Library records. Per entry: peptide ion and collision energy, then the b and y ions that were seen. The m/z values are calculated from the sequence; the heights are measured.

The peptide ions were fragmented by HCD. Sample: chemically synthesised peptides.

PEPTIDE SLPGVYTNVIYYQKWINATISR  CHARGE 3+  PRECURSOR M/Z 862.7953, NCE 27
    [175.119, 74] "y1+"
    [201.123, 148] "b2+"
    [262.151, 37] "y2+"
    [355.198, 37] "b4+"
    [375.235, 37] "y3+"
    [476.283, 74] "y4+"
    [544.814, 148] "y9++"
    [547.320, 74] "y5+"
    [608.844, 74] "y10++"
    [661.363, 296] "y6+"
    [690.375, 185] "y11++"
    [771.907, 259] "y12++"
    [774.447, 296] "y7+"
    [828.449, 407] "y13++"
    [877.983, 148] "y14++"
    [935.005, 296] "y15++"
    [960.526, 518] "y8+"
    [985.528, 518] "y16++"
    [1067.060, 999] "y17++"
    [1088.621, 222] "y9+"
    [1116.594, 222] "y18++"
    [1145.105, 555] "y19++"
    [1193.631, 851] "y20++"
    [1216.680, 111] "y10+"
    [1379.743, 111] "y11+"
    [1542.806, 148] "y12+"
    [1655.890, 74] "y13+"

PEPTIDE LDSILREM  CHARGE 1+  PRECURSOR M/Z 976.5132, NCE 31
    [316.150, 110] "b3+"
    [429.234, 100] "b4+"
    [435.202, 20] "y3+"
    [542.318, 20] "b5+"
    [548.286, 30] "y4+"
    [698.420, 130] "b6+"
    [748.402, 999] "y6+"
    [827.462, 70] "b7+"

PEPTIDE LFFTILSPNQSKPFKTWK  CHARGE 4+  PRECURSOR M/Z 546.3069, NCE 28
    [147.113, 40] "y1+"
    [261.160, 250] "b2+"
    [333.192, 40] "y2+"
    [403.732, 40] "y6++"
    [408.228, 50] "b3+"
    [421.900, 10] "y10+++"
    [434.240, 40] "y3+"
    [454.251, 549] "y11+++"
    [483.261, 160] "y12+++"
    [509.276, 110] "b4+"
    [511.295, 20] "y8++"
    [520.956, 30] "y13+++"
    [558.651, 20] "y14+++"
    [575.324, 50] "y9++"
    [592.333, 30] "y15+++"
    [622.360, 130] "b5+"
    [632.346, 140] "y10++"
    [641.356, 50] "y16+++"
    [680.872, 999] "y11++"
    [724.388, 899] "y12++"
    [735.444, 40] "b6+"
    [780.930, 679] "y13++"
    [806.456, 130] "y6+"
    [837.472, 370] "y14++"
    [887.996, 140] "y15++"
    [934.551, 20] "y7+"
    [1021.583, 30] "y8+"

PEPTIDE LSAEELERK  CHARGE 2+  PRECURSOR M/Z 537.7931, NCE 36
    [147.113, 40] "y1+"
    [201.123, 310] "b2+"
    [272.160, 10] "b3+"
    [303.214, 220] "y2+"
    [337.695, 40] "y5++"
    [401.203, 30] "b4+"
    [402.217, 130] "y6++"
    [432.257, 180] "y3+"
    [437.735, 260] "y7++"
    [481.251, 430] "y8++"
    [530.246, 20] "b5+"
    [545.341, 450] "y4+"
    [674.383, 749] "y5+"
    [803.426, 649] "y6+"
    [874.463, 999] "y7+"
    [961.495, 989] "y8+"

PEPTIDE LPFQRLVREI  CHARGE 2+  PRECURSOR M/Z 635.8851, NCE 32
    [211.144, 20] "b2+"
    [417.246, 30] "y3+"
    [505.817, 80] "b8++"
    [516.314, 20] "y4+"
    [530.817, 10] "y8++"
    [570.338, 70] "b9++"
    [579.343, 999] "y9++"
    [629.398, 40] "y5+"
    [642.372, 20] "b5+"
    [854.525, 20] "b7+"

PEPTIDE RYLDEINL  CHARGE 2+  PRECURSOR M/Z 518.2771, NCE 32
    [132.102, 170] "y1+"
    [246.145, 120] "y2+"
    [320.172, 20] "b2+"
    [339.166, 20] "b5++"
    [433.256, 50] "b3+"
    [548.283, 310] "b4+"
    [677.325, 999] "b5+"
    [790.409, 280] "b6+"
    [904.452, 190] "b7+"

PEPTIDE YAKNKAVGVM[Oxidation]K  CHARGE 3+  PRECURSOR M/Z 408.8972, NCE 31
    [147.113, 235] "y1+"
    [235.108, 323] "b2+"
    [275.157, 88] "y5++"
    [294.148, 411] "y2+"
    [303.174, 88] "b5++"
    [338.692, 323] "b6++"
    [374.723, 88] "y7++"
    [388.227, 206] "b7++"
    [393.217, 88] "y3+"
    [431.744, 118] "y8++"
    [450.238, 999] "y4+"
    [466.272, 59] "b9++"
    [477.246, 147] "b4+"
    [495.792, 500] "y9++"
    [531.310, 735] "y10++"
    [549.307, 558] "y5+"
    [605.341, 88] "b5+"
    [620.344, 294] "y6+"
    [676.378, 147] "b6+"
    [748.439, 59] "y7+"
    [862.482, 176] "y8+"